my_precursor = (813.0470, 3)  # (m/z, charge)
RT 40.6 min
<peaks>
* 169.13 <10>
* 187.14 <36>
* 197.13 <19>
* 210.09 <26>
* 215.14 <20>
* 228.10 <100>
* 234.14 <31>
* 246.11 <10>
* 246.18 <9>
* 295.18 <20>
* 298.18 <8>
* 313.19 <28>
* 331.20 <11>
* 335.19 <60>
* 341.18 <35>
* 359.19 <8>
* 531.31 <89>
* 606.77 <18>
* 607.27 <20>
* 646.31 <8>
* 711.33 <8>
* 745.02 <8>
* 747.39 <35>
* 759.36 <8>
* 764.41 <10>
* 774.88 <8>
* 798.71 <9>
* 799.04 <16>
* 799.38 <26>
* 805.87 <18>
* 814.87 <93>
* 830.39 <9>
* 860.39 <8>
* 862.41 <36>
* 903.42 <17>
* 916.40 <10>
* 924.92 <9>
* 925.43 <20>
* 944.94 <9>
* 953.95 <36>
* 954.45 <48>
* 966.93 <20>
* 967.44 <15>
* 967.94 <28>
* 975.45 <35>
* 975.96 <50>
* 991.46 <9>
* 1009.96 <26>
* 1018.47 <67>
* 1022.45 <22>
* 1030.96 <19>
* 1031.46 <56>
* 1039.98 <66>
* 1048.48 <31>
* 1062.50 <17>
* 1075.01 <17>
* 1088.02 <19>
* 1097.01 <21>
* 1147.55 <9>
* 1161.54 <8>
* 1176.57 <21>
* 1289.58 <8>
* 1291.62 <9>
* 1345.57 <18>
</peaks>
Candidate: GSTIETEQK(carb)EDKGEDSEPVTSK, probability 0.65; (carb)-GSTIETEQKEDKGEDSEPVTSK, probability 0.30
Source protein: Protein enabled homolog (ENAH, Q8N8S7)
Position in protein: 462-483
Taxon: Homo sapiens
Ion assignments, taking the likeliest candidate: 234.14 -> y2, 335.19 -> y3, 531.31 -> y5, 747.39 -> y7, 862.41 -> y8, 991.46 -> y9, 1048.48 -> y10, 1176.57 -> y11, 1291.62 -> y12, 646.31 -> y12 2+, 860.39 -> y15 2+, 924.92 -> y16 2+, 975.45 -> y17 2+, 1039.98 -> y18 2+, 246.11 -> b3, 359.19 -> b4, 1031.46 -> y10-NH3, 916.40 -> y16-NH3 2+, 966.93 -> y17-NH3 2+, 1030.96 -> y18-H2O 2+, 1088.02 -> y19-NH3 2+, 228.10 -> b3-H2O, 341.18 -> b4-H2O, 331.20 -> a4, 169.13 -> int(PV-CO), 187.14 -> int(TI-CO), 197.13 -> int(PV), 215.14 -> int(TI), 298.18 -> int(PVT), 925.43 -> y16 2+ M+1, 975.96 -> y17 2+ M+1

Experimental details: This sample is of Homo sapiens origin. Conditions of this sample: strain: LoVo. The protease here was trypsin. Fragmentation type: HCD.